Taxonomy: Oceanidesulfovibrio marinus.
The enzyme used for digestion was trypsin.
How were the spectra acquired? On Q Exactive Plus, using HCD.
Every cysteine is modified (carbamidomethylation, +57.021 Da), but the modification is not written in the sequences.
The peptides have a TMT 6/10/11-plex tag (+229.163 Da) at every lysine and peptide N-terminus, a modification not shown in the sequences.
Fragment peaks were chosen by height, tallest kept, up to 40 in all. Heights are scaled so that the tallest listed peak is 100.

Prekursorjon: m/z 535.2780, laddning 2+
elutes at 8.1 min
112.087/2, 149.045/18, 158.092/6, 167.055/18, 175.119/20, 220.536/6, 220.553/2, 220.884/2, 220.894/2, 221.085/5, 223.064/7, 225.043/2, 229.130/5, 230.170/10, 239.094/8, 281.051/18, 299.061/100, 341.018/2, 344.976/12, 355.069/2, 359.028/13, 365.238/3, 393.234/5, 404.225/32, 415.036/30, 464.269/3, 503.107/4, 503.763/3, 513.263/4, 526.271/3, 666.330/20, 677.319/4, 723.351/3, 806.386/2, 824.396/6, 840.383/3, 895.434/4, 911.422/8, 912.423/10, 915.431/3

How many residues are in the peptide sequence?
8 amino acid residues.

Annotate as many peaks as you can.
imm(R-17) (112.087), y1-17 (158.092), y1 (175.119), y2-17 (229.130), whole tag (230.170), a1 (365.238), b1 (393.234), y4 (404.225), b2 (464.269), prec-18^2 (526.271), b4 (666.330), y7 (677.319), b5 (723.351), b6-18 (806.386), b6 (824.396), b7 (895.434)

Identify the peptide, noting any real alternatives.
YASDGTAR
Confidence: 0.99

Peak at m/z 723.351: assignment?
m/z 723.351: b5, the first 5 residues (YASDG), charge 1+.

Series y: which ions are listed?
y1, y4 and y7.

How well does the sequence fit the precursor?
Calculation gives m/z 535.2774, hence an error of +1.1 ppm.

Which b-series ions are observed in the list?
b1, b2, b4, b5, b6 and b7.